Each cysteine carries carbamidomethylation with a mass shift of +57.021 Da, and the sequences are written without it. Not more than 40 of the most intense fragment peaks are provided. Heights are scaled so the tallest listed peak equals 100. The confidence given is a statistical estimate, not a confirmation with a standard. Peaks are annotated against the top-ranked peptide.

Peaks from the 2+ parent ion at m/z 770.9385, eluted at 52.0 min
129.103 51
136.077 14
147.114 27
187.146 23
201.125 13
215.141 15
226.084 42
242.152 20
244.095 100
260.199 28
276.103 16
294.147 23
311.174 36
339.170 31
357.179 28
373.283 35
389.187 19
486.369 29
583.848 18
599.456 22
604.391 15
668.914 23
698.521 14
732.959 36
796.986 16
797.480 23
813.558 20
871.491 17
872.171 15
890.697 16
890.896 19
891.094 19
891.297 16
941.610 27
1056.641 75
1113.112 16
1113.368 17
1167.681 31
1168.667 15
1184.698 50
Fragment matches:
- y1, 147.114
- y2, 260.199
- y3, 373.283
- y4, 486.369
- y5, 599.456
- y6, 698.521
- y7, 813.558
- y8, 941.610
- y9, 1056.641
- y10, 1184.698
- b2, 244.095
- b3, 357.179
- y1-H2O, 129.103
- y10-NH3, 1167.681
- y10-H2O++, 583.848
- b2-H2O, 226.084
- b3-H2O, 339.170
- IQ internal, 242.152
First choice: ENIQDQDVLLLIK (secure, 99%)
Mods: none
Chemical formula: C68H117N17O23
Monoisotopic mass: 1539.8508 Da

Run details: Derived from Homo sapiens. Fragment ions were generated by HCD.